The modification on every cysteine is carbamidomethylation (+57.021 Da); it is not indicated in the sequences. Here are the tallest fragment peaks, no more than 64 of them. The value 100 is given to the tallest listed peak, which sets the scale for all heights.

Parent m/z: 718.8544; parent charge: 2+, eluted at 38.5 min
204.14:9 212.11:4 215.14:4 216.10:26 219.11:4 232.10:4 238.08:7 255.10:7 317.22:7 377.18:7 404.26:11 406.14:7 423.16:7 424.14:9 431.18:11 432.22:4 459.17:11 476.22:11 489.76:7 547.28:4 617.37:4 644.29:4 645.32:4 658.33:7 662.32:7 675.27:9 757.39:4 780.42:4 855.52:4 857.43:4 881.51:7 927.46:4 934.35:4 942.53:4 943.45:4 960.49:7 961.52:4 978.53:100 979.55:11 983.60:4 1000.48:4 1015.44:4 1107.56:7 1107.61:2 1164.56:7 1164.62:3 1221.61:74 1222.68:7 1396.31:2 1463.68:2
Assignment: SQGGEPTYNVSIGK
Certainty: highly likely
PTMs: none | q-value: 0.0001 | Order not fixed by the main ion series: S1-Q2, P6-T7, N9-S11, G13-K14
Ions assigned:
204.14 → y2
216.10 → b2
317.22 → y3
377.18 → internal YNV
431.18 → a5
459.17 → b5
617.37 → y6
780.42 → y7
978.53 → y9
1015.44 → b10-H2O
1107.56 → y10
1221.61 → y12

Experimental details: Species: Oncorhynchus mykiss. Sample conditions: material: posterior intestinal mucosa; treatment: Yersinia ruckeri biotype 1 (CSF007-82) bath exposure; time: 3 days post exposure; extract: FASP tryptic digest. Digestion was done with trypsin. Instrument = TripleTOF 5600.